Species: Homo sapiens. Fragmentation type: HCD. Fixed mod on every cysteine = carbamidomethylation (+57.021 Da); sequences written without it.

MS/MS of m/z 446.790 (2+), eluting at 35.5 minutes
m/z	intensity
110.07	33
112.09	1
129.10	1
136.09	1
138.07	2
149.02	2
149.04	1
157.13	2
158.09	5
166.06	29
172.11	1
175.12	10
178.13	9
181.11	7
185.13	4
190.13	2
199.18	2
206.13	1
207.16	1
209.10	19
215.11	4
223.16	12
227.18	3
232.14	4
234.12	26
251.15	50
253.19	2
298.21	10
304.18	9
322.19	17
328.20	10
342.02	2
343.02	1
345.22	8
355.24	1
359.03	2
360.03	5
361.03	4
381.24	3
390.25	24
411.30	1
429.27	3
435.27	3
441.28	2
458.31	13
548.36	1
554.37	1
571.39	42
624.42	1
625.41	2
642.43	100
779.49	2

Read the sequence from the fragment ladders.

The precursor at m/z 446.790 with charge 2+ has a neutral mass of 891.565 Da.

The y ions, taken from the C-terminus, build up from water plus a proton (19.018):
y1 175.12: +156.10 = R
y2 232.14: +57.02 = G
y3 345.22: +113.08 = L/I
y4 458.31: +113.09 = L/I
y5 571.39: +113.08 = L/I
y6 642.43: +71.04 = A
y7 779.49: +137.06 = H
From the last y ion to the intact peptide (MH+): 113.08 = L/I

We read the b series from the N-terminus, starting from a proton (1.007):
b2 251.15: +250.14 = possibly H + L/I (order not shown)
b3 322.19: +71.04 = A
b4 435.27: +113.08 = L/I
b5 548.36: +113.09 = L/I
MH+ minus water minus the last b ion: 326.20 = a gap, left open

This spectrum was matched to IHALILGR, which has a computed mass of 891.565 Da. Note that the steps do not separate L from I.

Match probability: 0.99
Peaks accounted for: {"y6": 642.43, "b2": 251.15, "y5": 571.39, "immonium H": 110.07, "y7++": 390.25, "internal HA": 209.10, "b3": 322.19, "y4": 458.31, "a2": 223.16, "internal ALI": 298.21, "y3-NH3": 328.20, "y1": 175.12, "b3-H2O": 304.18, "y3": 345.22, "internal HA-CO": 181.11, "y1-NH3": 158.09, "y2-NH3": 215.11, "y2": 232.14, "internal AL": 185.13, "b4": 435.27, "internal LI": 227.18, "internal LI-CO": 199.18, "y7": 779.49, "y6-NH3": 625.41, "internal AL-CO": 157.13, "y4-NH3": 441.28, "internal ALIL": 411.30, "y5-NH3": 554.37, "b5": 548.36, "immonium R-NH3": 112.09}